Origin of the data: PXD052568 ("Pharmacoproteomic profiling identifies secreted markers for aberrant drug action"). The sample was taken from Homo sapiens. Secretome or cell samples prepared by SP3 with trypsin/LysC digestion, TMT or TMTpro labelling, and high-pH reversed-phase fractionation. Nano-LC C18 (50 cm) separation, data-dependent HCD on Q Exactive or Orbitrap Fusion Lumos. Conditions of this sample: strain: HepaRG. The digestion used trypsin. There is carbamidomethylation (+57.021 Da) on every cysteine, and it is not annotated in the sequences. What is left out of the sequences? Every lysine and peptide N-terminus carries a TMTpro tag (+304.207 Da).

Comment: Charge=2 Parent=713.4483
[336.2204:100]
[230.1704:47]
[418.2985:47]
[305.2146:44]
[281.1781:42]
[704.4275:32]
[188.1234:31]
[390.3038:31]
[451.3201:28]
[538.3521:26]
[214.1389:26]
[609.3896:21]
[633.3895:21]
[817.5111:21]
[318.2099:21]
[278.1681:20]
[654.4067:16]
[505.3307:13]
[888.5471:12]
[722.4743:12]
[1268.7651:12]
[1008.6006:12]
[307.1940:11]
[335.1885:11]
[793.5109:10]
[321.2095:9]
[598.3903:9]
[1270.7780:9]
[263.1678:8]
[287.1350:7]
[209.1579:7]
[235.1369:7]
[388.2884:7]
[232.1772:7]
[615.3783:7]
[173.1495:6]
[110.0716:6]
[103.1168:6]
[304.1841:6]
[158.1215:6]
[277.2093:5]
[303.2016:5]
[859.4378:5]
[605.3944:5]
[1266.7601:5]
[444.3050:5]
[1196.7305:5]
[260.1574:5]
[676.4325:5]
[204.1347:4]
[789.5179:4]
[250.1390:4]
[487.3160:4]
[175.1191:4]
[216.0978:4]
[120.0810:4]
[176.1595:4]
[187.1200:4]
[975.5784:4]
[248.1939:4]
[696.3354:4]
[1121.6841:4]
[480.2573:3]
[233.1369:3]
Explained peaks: 451.3201 = y1, 538.3521 = y2, 609.3896 = y3, 722.4743 = y4, 793.5109 = y5, 1008.6006 = y7, 418.2985 = b1, 505.3307 = b2, 633.3895 = b3, 704.4275 = b4, 817.5111 = b5, 888.5471 = b6, 975.5784 = b7, 487.3160 = b2-H2O, 615.3783 = b3-H2O, 390.3038 = a1, 605.3944 = a3, 676.4325 = a4, 789.5179 = a5, 287.1350 = SQA internal, 305.2146 = cleaved tag
Candidate sequences:
#1 ISQALASK (very high, 99%)
Modified residues: only the fixed ones; Chemical formula: C51[13C]14H114N12[15N]4O18; Monoisotopic mass: 1424.8848 Da; Mass error: -1.9 ppm; Backbone bonds with an ion: 7 of 7; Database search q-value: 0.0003; Source protein: RNA polymerase II-associated protein 3 (RPAP3, Q9H6T3); Protein's organism: Homo sapiens; Stretches of unproven order: none